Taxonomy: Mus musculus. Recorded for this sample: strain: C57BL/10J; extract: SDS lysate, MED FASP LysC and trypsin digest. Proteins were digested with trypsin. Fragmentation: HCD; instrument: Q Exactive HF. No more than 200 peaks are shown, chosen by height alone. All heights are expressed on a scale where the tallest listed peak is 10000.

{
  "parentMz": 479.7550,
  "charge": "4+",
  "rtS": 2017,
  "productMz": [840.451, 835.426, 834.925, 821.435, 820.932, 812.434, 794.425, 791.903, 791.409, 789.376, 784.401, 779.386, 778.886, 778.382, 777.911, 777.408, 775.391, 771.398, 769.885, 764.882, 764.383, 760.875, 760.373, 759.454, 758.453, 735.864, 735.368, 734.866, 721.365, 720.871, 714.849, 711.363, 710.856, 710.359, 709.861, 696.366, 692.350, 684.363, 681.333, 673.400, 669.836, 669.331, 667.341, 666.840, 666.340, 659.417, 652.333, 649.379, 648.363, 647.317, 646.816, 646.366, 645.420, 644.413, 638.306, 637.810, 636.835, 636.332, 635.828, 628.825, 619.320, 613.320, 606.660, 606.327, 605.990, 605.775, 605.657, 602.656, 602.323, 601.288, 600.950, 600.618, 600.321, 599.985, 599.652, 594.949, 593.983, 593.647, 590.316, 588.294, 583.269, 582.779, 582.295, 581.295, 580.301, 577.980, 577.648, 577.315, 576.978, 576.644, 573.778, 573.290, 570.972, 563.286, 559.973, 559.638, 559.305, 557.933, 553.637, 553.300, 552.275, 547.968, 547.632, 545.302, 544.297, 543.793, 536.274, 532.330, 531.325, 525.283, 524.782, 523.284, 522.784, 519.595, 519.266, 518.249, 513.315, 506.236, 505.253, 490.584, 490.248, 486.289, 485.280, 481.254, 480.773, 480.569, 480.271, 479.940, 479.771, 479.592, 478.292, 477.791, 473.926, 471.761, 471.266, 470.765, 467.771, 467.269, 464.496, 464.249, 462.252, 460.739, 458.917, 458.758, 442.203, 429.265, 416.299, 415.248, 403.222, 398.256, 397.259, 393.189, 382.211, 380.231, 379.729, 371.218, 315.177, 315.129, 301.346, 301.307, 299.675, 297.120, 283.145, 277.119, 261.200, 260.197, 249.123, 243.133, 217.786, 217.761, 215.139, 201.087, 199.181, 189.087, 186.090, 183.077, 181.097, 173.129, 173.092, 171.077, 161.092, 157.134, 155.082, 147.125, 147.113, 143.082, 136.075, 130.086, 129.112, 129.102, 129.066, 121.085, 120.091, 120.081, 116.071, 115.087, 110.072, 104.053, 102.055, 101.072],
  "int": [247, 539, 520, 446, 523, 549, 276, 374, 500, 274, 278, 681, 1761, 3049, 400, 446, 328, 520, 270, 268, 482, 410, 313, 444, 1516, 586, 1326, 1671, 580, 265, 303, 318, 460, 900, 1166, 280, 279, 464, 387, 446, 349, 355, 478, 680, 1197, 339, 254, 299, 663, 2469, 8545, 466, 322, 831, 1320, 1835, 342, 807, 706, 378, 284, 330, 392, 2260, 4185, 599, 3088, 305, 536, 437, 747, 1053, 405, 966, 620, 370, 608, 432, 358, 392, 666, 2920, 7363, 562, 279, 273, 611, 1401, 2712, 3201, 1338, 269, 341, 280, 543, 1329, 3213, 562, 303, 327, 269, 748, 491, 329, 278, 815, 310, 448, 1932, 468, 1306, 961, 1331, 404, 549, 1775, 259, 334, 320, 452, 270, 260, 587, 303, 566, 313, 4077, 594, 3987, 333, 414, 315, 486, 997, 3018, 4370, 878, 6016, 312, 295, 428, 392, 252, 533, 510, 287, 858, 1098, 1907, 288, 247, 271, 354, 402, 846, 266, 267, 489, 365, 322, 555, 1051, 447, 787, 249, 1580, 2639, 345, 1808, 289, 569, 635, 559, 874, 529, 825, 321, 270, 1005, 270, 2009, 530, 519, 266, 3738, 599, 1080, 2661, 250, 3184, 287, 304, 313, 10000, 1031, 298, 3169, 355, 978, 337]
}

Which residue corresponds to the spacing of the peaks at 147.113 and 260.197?
The spacing comes out at 113.084. That corresponds to leucine or isoleucine (L/I), residue mass 113.084.

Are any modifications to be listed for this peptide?
No, none to report.

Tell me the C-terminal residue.
Lysine (K)

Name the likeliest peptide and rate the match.
TSSTRIPEQRFSEHIK, 0.99

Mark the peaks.
101.072 imm(Q), 102.055 imm(E), 110.072 imm(H), 120.081 imm(F), 121.085 imm(F) iso1, 129.102 y1-H2O+, 129.112 imm(R), 130.086 y1-NH3+, 147.113 y1+, 161.092 a2+, 171.077 b2-H2O+, 189.087 b2+, 260.197 y2+, 261.200 y2+ iso1, 397.259 y3+, 458.758 y7++, 464.249 b12+++, 519.266 int(QRFS), 522.784 y8++, 523.284 y8++ iso1, 547.632 y13+++, 547.968 y13+++ iso1, 576.644 y14+++, 576.978 y14+++ iso1, 577.315 y14+++ iso2, 577.648 y14+++ iso3, 605.657 y15+++, 605.990 y15+++ iso1, 606.327 y15+++ iso2, 606.660 y15+++ iso3, 635.828 y10++, 636.332 y10++ iso1, 636.835 y10++ iso2, 652.333 b11++, 760.373 b13++, 760.875 b13++ iso1, 812.434 y13-NH3++

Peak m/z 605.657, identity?
m/z 605.657 is identified as y15+++, representing the last 15 residues (SSTRIPEQRFSEHIK), charge 3+.

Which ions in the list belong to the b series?
b2, b11, b12 and b13.

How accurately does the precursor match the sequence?
Theory gives m/z 479.7551; the error is then -0.1 ppm.

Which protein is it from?
R3H domain-containing protein 2 (R3hdm2, Q80TM6), residues 229 to 244.